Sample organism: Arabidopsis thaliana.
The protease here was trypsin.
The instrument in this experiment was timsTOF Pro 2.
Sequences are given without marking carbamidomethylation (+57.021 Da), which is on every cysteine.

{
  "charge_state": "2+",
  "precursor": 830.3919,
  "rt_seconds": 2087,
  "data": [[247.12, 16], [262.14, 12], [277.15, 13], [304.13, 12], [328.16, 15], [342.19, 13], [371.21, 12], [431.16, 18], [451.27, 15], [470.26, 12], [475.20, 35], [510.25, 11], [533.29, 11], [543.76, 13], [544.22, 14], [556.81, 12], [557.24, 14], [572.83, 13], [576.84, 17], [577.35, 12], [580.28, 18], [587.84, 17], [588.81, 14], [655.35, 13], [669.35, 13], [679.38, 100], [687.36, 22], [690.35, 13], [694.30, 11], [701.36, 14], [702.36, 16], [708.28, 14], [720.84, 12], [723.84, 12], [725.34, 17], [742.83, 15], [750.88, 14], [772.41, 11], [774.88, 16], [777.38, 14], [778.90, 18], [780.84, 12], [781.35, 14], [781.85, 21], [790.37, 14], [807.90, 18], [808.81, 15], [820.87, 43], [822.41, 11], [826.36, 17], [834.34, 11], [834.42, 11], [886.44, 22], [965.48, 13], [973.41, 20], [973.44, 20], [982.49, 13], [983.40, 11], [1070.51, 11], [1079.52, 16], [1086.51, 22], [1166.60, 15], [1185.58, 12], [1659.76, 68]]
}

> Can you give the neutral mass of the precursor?
The value is 1658.769 Da, the product of (m/z − 1.00728) and 2.

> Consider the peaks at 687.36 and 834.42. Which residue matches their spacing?
Taking the difference yields 147.06, in agreement with phenylalanine (F), residue mass 147.07.

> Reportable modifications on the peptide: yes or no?
Yes. Present: oxidation on M4.

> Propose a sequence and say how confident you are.
VNNM(ox)VLFDQGTYDK, probability 99%

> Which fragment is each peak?
262.14	y2
328.16	b3
475.20	b4
543.76	y9++
557.24	b5-NH3
669.35	b6-H2O
687.36	b6
694.30	y6-NH3
723.84	y12++
780.84	y13++
781.35	y13++ M+1
781.85	y13++ M+2
826.36	y7
834.42	b7
973.41	y8
1086.51	y9
1185.58	y10

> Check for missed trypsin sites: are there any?
No, none.

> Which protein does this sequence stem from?
Small ribosomal subunit protein eS25y (RPS25B, Q9SIK2), residues 37 to 50 (other genes whose proteins hold it: 2).

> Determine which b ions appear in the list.
b3, b4, b6 and b7.